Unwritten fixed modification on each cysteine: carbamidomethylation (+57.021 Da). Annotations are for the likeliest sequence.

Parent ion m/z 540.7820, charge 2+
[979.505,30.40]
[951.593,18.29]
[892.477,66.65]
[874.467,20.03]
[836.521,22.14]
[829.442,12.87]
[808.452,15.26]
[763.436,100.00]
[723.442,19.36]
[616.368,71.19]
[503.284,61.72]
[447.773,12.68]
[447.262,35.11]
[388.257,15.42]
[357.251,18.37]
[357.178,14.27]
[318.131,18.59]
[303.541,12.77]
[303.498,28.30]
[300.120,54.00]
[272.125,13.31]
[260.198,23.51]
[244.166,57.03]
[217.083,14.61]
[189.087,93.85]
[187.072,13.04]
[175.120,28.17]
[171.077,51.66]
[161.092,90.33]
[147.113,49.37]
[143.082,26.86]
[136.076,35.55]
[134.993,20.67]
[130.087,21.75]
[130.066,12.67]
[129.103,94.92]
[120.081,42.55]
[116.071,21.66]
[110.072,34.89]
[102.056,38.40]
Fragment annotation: 147.11 = y1; 260.20 = y2; 388.26 = y3; 503.28 = y4; 616.37 = y5; 763.44 = y6; 892.48 = y7; 979.51 = y8; 189.09 = b2; 318.13 = b3; 129.10 = y1-H2O; 130.09 = y1-NH3; 874.47 = y7-H2O; 171.08 = b2-H2O; 300.12 = b3-H2O; 161.09 = a2; 217.08 = internal-SE; 357.18 = internal-IDQ; 102.06 = imm. E; 120.08 = imm. F
Possible sequences:
1. TSEFIDQLK [firm]
Modifications: none
Error: -0.4 ppm
Explained intensity: 68%
Neutral mass: 1079.549 Da
Probably co-isolated: KGPVLIDIPK, charge 2, m/z 540.35; its peaks: 244.17 = y2; 357.25 = y3; 723.44 = b7; 836.52 = b8; 951.59 = y9

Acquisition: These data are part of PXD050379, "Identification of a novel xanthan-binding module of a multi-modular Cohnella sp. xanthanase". The sample was taken from Cohnella sp. Sample details: strain: 56 VKM B-36720; genome: JAZDQE000000000; material: culture supernatant (secretome); extract: in-gel tryptic digest. Proteolysis: trypsin. Fragmentation: HCD; instrument: Q Exactive HF.